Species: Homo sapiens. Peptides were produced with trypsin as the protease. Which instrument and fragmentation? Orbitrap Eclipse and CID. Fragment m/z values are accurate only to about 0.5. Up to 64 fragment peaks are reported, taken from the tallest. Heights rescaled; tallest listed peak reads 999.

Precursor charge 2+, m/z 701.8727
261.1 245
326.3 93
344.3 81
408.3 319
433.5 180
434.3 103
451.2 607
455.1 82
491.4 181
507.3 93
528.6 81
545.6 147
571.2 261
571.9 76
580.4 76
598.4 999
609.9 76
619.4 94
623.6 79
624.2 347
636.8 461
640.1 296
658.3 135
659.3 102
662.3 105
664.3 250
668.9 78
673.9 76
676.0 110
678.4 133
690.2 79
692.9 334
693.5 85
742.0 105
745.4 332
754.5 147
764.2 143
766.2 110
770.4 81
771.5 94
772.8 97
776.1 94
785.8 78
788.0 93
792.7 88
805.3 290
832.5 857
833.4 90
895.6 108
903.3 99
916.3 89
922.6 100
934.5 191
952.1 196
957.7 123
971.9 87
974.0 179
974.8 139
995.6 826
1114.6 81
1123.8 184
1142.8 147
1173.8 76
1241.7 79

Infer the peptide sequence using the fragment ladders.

The 2+ precursor at m/z 701.8727 corresponds to a neutral mass of 1401.731 Da.

The y series goes from the C-terminus, and its starting value is water plus a proton (19.018):
y1 451.2: +432.2 = K(+304.21)
y2 598.4: +147.2 = F
y3 745.4: +147.0 = F
y4 832.5: +87.1 = S
y5 995.6: +163.1 = Y
y6 1142.8: +147.2 = F
MH+ exceeds the last y ion by 259.9, corresponding to maybe E + M, or F + L/I, or L/I + M(+15.99), or P + Y; order not shown

b ions, from the N-terminus, starting at a proton (1.007):
b2 261.1: +260.1 = maybe E + M, or F + L/I, or L/I + M(+15.99), or P + Y; order not shown
b3 408.3: +147.2 = F
b4 571.2: +162.9 = Y
b5 658.3: +87.1 = S
b6 805.3: +147.0 = F
Final b -> MH+ less water: 579.4 = maybe F + K(+304.21), or K(+304.21) + M(+15.99); order not shown

Sequence with mass gaps: [260.1 Da]FYSFFK(tmtpro).

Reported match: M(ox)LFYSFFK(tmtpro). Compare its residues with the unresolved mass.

260.1: M(ox)L, 260.119 by calculation
Peptide mass: 1401.733 Da (calculated).

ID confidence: 0.99
Matched peaks: 261.1 b2+ | 408.3 b3+ | 451.2 y1+ | 571.2 b4+ | 571.9 y6++ | 580.4 y2-H2O+ | 598.4 y2+ | 658.3 b5+ | 692.9 parent-H2O++ | 745.4 y3+ | 805.3 b6+ | 832.5 y4+ | 833.4 y4+ M+1 | 934.5 b7-H2O+ | 995.6 y5+ | 1142.8 y6+